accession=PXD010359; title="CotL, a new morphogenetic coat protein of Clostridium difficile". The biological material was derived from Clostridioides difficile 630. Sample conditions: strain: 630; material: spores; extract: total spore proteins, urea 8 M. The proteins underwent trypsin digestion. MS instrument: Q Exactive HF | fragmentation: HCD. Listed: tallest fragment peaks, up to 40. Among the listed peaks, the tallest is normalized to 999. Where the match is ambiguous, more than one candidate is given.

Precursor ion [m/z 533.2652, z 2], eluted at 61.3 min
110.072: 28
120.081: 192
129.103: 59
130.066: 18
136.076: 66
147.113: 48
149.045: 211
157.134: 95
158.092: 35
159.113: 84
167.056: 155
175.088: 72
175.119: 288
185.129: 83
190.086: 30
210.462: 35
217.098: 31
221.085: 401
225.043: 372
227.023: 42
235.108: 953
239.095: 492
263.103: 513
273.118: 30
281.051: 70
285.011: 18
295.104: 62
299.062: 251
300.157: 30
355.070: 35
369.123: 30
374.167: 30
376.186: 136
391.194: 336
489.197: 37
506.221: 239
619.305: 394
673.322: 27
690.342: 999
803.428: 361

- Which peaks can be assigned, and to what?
  175.12 [y1] | 391.19 [y3] | 506.22 [y4] | 619.31 [y5] | 690.34 [y6] | 803.43 [y7] | 263.10 [b2] | 376.19 [b3] | 158.09 [y1-NH3] | 273.12 [y2-NH3] | 374.17 [y3-NH3] | 489.20 [y4-NH3] | 673.32 [y6-NH3] | 235.11 [a2] | 157.13 [IA-CO internal] | 185.13 [IA internal] | 300.16 [ALD internal] | 120.08 [Imm-F]

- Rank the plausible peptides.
  DFIALDTDR [confident, 99%]

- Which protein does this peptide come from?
  Pyridoxal phosphate-dependent transferase (CD630_25020, Q182I8), residues 76 to 84.

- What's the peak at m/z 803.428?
  The m/z 803.428 peak is y7, meaning the last 7 residues (IALDTDR), charge 1+.